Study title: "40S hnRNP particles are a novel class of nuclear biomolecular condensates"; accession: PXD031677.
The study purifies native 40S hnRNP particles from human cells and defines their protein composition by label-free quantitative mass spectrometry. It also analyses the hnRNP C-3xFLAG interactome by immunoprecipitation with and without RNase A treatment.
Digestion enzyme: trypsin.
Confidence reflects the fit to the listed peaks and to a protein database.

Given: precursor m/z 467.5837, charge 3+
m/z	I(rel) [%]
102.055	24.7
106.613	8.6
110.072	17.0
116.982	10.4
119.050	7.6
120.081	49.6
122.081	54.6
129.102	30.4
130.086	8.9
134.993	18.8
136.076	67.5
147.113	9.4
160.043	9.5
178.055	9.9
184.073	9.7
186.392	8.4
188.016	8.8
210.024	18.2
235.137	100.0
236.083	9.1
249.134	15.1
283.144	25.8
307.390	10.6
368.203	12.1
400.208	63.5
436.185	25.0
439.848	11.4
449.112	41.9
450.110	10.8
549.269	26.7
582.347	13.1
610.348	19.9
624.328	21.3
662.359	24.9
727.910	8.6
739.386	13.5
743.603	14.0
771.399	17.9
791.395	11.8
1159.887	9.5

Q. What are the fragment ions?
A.
| m/z | ion |
|---|---|
| 147.113 | y(1) |
| 436.185 | y(3) |
| 549.269 | y(4) |
| 662.359 | y(5) |
| 791.395 | y(6) |
| 400.208 | b(3) |
| 249.134 | b(4)^2+ |
| 610.348 | b(5) |
| 739.386 | b(6) |
| 129.102 | y(1)-H2O |
| 130.086 | y(1)-NH3 |
| 582.347 | a(5) |
| 102.055 | immonium E |

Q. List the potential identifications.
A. {"RGWPLELLC(cam)EK": "secure"}